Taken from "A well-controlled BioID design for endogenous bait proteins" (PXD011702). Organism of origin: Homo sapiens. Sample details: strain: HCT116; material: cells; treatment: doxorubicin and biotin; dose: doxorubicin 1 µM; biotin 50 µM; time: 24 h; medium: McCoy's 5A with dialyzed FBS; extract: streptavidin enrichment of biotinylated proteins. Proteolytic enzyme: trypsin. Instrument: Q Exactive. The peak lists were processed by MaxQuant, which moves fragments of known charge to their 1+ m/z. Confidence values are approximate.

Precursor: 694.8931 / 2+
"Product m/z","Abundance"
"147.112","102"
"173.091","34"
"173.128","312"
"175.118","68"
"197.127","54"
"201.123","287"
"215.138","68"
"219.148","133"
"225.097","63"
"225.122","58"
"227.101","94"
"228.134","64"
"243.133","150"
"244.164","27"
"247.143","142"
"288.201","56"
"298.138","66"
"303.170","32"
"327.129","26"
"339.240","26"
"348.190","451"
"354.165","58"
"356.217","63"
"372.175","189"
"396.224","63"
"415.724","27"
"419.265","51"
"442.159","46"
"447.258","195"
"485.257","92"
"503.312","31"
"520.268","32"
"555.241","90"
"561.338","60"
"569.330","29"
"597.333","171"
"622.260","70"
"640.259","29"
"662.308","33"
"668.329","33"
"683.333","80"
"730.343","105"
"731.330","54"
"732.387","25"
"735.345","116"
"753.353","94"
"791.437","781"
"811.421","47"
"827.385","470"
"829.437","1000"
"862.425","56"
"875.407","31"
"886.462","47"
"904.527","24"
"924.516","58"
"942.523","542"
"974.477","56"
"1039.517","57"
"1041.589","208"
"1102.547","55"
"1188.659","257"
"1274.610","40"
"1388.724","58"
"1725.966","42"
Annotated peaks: y1 (147.112) | a2 (173.128) | b2 (201.123) | int FV-CO (219.148) | int FV (247.143) | int PND (327.129) | b3 (348.190) | a4 (419.265) | b4 (447.258) | y4 (503.312) | int PNDDL (555.241) | int PNDDLK (683.333) | y6 (732.387) | y7-H2O (811.421) | y7 (829.437) | b8 (886.462) | y8-H2O (924.516) | y8 (942.523) | y9 (1041.589) | y10 (1188.659)
Top hit: SIFVLPNDDLKK 99%
PTMs: none; Chemical formula: C64H105N15O19; Cleavages seen: 7 of 11; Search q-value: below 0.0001; Protein: Nucleosome-remodeling factor subunit BPTF (BPTF, Q12830); Observed mass: 1387.772 Da; Order not shown by the fragments: S1-I2, N7-D8, D9-K11